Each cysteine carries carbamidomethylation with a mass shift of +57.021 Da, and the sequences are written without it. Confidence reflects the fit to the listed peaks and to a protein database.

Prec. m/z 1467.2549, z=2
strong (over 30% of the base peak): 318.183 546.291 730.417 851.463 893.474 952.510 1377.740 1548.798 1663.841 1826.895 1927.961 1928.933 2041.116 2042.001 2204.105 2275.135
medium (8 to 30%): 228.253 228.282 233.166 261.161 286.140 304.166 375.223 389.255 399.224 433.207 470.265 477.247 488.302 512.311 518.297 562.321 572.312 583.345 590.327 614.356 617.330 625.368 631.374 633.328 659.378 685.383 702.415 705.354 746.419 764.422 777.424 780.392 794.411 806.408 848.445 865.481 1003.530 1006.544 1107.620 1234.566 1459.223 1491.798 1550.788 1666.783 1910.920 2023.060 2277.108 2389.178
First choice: LFGVELAYLTYDGNPTQVTPEHIIDK (confidence 0.99)
PTMs: none; Calculated monoisotopic mass: 2932.4858 Da; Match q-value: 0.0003; Order not shown by the fragments: L1-F2, V4-E5, P15-V18, P20-E21, I24-K26
Matched peaks: 375.223: y3, 488.302: y4, 625.368: y5, 851.463: y7, 952.510: y8, 1377.740: y12, 1491.798: y13, 1548.798: y14, 1663.841: y15, 1826.895: y16, 1927.961: y17, 2204.105: y19, 2275.135: y20, 261.161: b2, 318.183: b3, 546.291: b5, 659.378: b6, 730.417: b7, 893.474: b8, 1006.544: b9, 1107.620: b10, 1910.920: y17-NH3, 233.166: a2, 518.297: a5, 702.415: a7, 865.481: a8, 286.140: GVE internal, 304.166: FGV internal, 399.224: GVEL internal, 433.207: FGVE internal, 477.247: PEHI internal, 590.327: PEHII internal, 705.354: PEHIID internal

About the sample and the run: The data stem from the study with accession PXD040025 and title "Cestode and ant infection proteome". The sample under study is from Temnothorax nylanderi. Enzyme: trypsin. How were the spectra acquired? On Q Exactive HF, using HCD.